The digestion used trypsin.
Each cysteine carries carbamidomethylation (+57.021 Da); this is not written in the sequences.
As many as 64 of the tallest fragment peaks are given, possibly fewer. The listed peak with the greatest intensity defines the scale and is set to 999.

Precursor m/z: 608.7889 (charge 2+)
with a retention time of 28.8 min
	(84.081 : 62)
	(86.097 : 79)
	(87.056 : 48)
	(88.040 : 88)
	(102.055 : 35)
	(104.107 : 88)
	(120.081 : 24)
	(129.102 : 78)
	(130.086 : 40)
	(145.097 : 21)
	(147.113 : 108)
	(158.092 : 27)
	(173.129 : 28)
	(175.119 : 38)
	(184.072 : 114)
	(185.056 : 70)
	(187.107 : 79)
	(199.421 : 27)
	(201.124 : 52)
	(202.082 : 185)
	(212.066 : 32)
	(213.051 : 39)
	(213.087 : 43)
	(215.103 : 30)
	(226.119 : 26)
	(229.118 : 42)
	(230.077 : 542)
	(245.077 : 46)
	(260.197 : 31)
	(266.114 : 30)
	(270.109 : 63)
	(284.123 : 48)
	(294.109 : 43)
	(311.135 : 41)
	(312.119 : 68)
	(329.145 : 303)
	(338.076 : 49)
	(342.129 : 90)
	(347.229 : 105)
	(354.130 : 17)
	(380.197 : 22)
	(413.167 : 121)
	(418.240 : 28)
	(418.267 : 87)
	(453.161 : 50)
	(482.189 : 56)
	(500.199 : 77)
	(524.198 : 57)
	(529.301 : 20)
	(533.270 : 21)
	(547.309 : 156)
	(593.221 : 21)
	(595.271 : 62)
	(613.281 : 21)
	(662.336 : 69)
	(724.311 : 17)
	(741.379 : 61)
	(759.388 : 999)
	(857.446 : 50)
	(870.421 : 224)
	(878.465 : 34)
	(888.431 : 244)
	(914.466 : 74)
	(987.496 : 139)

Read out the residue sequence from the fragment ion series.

Precursor m/z 608.7889 at 2+ works out to 1215.563 Da neutral mass.

y ladder from the C-terminus, baseline water + proton = 19.018:
y1 147.113: +128.095 = K
y2 260.197: +113.084 = L/I
y3 347.229: +87.032 = S
y4 418.267: +71.038 = A
y5 547.309: +129.042 = E
y6 662.336: +115.027 = D
y7 759.388: +97.052 = P
y8 888.431: +129.043 = E
y9 987.496: +99.065 = V
Step from the final y ion to the whole peptide (MH+): 229.07 = a gap, perhaps D + N

The b ladder begins at 1.007 (a proton) and is read from the N-terminus:
b2 230.077: +229.070 = a gap, perhaps D + N
b3 329.145: +99.068 = V

These singly charged ions give only part of the sequence: <gap 229.070>VEPDEASLK. Read L as L or I.

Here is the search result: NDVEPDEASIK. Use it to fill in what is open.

The gap of 229.070 is ND, calculated 229.070.
Its calculated mass is 1215.562 Da, and the precursor gives 1215.563.

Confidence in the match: very strong
Labelled peaks:
- 84.081: K-NH3 immonium
- 86.097: L/I immonium
- 87.056: a1
- 88.040: D immonium
- 102.055: E immonium
- 129.102: y1-H2O
- 130.086: y1-NH3
- 147.113: y1
- 173.129: internal-SI-CO
- 187.107: internal-DV-CO
- 201.124: internal-SI
- 202.082: a2
- 212.066: b2-H2O
- 213.051: b2-NH3
- 213.087: internal-PD
- 215.103: internal-DV
- 229.118: internal-VE
- 230.077: b2
- 245.077: internal-DE
- 260.197: y2
- 311.135: b3-H2O
- 312.119: b3-NH3
- 329.145: b3
- 342.129: internal-EPD
- 347.229: y3
- 380.197: y7²⁺
- 413.167: internal-PDEA
- 418.267: y4
- 500.199: internal-PDEAS
- 529.301: y5-H2O
- 547.309: y5
- 613.281: internal-PDEASI
- 662.336: y6
- 741.379: y7-H2O
- 759.388: y7
- 870.421: y8-H2O
- 888.431: y8
- 987.496: y9